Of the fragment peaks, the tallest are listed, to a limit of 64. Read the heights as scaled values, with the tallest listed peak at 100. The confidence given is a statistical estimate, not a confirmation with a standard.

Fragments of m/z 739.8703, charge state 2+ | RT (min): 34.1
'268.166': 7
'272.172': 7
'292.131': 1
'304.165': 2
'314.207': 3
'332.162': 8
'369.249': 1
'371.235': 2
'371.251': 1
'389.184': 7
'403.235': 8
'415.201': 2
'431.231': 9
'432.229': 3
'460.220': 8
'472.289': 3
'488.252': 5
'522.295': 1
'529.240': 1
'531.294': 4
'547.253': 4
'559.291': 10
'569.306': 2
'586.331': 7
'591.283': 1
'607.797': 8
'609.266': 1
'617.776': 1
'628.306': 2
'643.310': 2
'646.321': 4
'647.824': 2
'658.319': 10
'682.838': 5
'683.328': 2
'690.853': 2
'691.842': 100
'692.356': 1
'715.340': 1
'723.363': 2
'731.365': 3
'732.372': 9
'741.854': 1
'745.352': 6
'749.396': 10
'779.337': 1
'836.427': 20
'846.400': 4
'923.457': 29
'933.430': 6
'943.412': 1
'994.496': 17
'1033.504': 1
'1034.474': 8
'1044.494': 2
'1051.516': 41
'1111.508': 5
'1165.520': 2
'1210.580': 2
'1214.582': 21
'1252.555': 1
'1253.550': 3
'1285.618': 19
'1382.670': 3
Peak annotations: 304.17 [y2 +ER] | 658.32 [y5 +PEQ] | 745.35 [y6 +S] | 846.40 [y7 +T] | 933.43 [y8 +S] | 1034.47 [y9 +T] | 1165.52 [y10 +M] | 1252.56 [y11 +S] | 683.33 [y12++ +L] | 314.21 [b3 +LLS] | 415.20 [y3-NH3] | 617.78 [y11-H2O++]
Candidate sequences:
1) LLSMTSTSPEQER	90%
Modified residues: none; Chemical formula: C60H103N17O24S; Monoisotopic mass: 1477.7083 Da; Precursor error: +12.0 ppm; Share of listed intensity explained: 10%; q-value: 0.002; Residues the ladder does not order: P9-Q11, E12-R13

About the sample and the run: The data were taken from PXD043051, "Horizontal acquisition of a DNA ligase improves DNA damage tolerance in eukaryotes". The sample comes from Adineta vaga. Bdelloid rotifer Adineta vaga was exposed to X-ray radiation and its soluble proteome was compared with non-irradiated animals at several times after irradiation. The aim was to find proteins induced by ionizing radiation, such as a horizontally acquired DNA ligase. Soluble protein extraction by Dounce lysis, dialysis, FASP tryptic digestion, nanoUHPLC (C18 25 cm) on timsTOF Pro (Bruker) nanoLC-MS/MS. The sample: material: whole animal soluble protein extract. Protease for the digest: trypsin. The instrument in this experiment was timsTOF Pro.